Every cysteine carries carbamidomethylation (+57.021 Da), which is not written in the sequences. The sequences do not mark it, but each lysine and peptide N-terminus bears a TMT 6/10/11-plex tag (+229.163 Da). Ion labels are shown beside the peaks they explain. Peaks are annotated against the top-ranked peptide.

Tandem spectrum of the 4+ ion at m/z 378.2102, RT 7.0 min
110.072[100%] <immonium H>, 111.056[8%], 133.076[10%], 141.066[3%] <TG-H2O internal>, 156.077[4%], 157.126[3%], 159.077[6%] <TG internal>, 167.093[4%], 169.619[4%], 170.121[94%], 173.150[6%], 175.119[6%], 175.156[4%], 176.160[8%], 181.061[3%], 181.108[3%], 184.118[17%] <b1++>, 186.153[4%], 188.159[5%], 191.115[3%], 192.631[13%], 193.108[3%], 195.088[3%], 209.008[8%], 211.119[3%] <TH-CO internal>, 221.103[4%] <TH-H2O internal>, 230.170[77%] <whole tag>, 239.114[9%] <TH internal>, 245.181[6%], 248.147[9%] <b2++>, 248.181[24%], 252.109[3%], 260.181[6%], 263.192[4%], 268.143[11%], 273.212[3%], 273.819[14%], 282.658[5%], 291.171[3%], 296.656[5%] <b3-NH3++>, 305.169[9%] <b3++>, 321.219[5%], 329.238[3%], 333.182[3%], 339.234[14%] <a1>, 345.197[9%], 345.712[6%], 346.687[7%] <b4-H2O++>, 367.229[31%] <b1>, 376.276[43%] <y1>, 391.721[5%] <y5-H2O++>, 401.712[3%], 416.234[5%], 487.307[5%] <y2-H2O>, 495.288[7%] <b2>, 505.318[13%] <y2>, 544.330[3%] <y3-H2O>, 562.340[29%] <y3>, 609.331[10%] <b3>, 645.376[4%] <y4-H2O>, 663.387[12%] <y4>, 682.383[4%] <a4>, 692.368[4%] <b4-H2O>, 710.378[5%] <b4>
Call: HQNTHTGEK - 0.99
Modified residues: only the fixed ones
Precursor mass error: +1.0 ppm
Bonds covered: 8 of 8
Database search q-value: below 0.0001
Residues the ladder does not order: none

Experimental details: Sample origin: Homo sapiens. Recorded for this sample: run type: fraction series; material: cells; fraction: 3. The peptides result from digestion with trypsin. Acquisition: HCD on Q Exactive HF.